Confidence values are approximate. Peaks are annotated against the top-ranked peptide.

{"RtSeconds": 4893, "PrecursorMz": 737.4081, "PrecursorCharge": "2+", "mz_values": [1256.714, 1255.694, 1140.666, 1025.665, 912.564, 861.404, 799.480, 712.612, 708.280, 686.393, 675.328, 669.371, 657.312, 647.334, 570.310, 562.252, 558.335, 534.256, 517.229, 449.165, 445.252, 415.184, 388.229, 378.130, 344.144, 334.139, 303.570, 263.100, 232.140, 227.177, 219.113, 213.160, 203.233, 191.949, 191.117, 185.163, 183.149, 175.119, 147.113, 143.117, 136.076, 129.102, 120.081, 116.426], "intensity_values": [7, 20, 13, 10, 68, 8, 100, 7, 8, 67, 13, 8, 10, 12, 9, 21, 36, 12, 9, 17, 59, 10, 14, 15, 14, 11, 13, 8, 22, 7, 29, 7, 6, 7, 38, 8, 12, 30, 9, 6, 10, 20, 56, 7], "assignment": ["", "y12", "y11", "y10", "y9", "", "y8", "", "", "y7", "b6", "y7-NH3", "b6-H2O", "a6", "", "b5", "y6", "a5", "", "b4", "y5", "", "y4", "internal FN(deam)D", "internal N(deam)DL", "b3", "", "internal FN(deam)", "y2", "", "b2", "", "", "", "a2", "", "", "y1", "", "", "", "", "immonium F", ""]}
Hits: {"AFN(deam)DLLLQLGGVGR": "75%", "AFN(deam)DILLQLGGVGR": "20%"}
The sequence fits with Ile and with Leu.

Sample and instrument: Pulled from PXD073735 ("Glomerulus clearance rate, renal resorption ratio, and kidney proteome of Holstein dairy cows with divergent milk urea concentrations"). Taxonomy: Bos taurus. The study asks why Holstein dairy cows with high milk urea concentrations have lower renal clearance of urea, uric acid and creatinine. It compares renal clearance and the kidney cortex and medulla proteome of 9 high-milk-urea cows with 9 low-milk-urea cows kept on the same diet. Sample conditions: strain: German Holstein; material: kidney cortex and medulla; medium: total mixed ration, 15% crude protein. Proteins were proteolysed with trypsin. The spectra were recorded on Q Exactive HF.